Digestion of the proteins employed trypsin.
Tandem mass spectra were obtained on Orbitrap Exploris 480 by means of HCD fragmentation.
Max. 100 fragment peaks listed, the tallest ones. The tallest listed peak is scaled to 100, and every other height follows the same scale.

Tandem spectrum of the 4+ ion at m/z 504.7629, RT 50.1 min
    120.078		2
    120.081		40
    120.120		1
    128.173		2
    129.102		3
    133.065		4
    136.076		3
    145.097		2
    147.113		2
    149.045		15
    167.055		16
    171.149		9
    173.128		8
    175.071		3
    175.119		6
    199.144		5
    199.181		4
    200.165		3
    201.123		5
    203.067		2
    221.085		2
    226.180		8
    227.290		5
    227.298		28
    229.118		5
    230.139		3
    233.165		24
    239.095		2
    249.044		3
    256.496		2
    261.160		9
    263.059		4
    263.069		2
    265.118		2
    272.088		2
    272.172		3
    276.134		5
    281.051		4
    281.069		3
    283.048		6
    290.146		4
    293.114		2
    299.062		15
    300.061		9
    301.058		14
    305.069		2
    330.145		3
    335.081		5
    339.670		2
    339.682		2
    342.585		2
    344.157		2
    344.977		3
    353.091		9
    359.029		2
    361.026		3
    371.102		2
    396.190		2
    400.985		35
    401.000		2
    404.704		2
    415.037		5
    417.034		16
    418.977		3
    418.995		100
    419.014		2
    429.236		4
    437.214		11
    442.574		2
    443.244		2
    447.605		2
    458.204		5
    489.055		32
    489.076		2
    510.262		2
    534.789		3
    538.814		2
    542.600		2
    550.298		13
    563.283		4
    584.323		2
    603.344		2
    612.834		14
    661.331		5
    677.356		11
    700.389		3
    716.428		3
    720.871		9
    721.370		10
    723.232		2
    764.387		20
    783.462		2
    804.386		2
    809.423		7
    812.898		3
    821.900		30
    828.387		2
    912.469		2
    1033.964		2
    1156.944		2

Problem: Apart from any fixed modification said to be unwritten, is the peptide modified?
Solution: No, none.

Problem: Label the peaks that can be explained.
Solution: y(1) 175.119; y(6) 700.389; y(8) 912.469; y(9)^2 534.789; y(10)^2 584.323; y(11)^2 612.834; y(12)^2 677.356; y(13)^2 720.871; y(14)^2 764.387; y(15)^2 821.900; b(2) 261.160; y(15)-H2O^2 812.898; a(2) 233.165; internal GFA 276.134; internal LIDS 429.236; Imm-F 120.081; y(13)^2+i 721.370

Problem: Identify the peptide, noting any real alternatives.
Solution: FLIDSSEGVRPDGFAHIR
Probability correct: 99%

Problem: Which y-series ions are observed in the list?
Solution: y1, y6, y8, y9, y10, y11, y12, y13, y14 and y15.

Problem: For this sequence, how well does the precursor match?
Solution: Compared with the calculated m/z (504.7629), the error amounts to 0.0 ppm.